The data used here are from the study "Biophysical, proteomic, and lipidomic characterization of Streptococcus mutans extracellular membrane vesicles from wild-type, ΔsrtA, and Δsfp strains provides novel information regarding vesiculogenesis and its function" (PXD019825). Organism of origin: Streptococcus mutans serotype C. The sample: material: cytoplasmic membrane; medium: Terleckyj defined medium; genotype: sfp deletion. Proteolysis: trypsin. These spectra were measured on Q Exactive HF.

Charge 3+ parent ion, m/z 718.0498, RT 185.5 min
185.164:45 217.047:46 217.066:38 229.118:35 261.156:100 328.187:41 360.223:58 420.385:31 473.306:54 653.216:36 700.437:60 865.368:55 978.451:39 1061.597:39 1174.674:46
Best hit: VIDYMQDIIDFVQVLVNK
Match probability: 90%
Mods: none | Chemical formula: C99H158N22O29S | Bond coverage: 8 of 17 | From protein: Cysteine--tRNA ligase (cysS, A0AAX1K1S8) | Taxon: Streptococcus mutans | Observed mass: 2151.128 Da | Stretches of unproven order: V1-D3, Y4-D7, D10-V12, Q13-V14, N17-K18
Assignments:
185.164 → a(2)+
229.118 → int. ID
261.156 → y(2)+
328.187 → b(3)+
360.223 → y(3)+
473.306 → y(4)+
700.437 → y(6)+
865.368 → b(7)+
978.451 → b(8)+
1061.597 → y(9)+
1174.674 → y(10)+